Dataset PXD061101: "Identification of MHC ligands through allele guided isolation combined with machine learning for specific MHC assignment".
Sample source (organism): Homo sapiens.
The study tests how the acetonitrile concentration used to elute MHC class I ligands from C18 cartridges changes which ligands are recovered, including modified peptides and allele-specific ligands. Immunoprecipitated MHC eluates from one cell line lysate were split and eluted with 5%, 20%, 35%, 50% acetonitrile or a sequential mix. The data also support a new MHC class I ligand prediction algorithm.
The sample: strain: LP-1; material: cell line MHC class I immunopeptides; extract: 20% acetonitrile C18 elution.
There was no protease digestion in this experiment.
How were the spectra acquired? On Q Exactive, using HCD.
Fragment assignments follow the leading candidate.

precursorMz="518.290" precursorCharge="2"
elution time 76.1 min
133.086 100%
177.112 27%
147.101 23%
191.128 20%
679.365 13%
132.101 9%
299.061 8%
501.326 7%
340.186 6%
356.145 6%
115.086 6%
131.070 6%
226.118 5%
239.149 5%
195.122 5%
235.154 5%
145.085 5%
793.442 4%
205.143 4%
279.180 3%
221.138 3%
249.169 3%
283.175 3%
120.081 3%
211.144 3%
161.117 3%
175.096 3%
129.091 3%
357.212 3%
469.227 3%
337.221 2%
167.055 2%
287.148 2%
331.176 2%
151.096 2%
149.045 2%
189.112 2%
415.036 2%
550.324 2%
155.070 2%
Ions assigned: 132.101 = y1 +L, 357.212 = y3 +PQ, 211.144 = b2 +LP, 550.324 = b5 +LPE, 679.365 = b6 +E, 340.186 = y3-NH3, 469.227 = y4-NH3
Possible sequences:
* LPLPEEPQL	90%
Mods: none; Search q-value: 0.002; From protein: Histone-lysine N-methyltransferase 2D (KMT2D, O14686); Protein positions: 726-734; Taxon: Homo sapiens; Precursor neutral mass: 1034.565 Da; Order not fixed by the main ion series: L1-P2, L3-E5, P7-Q8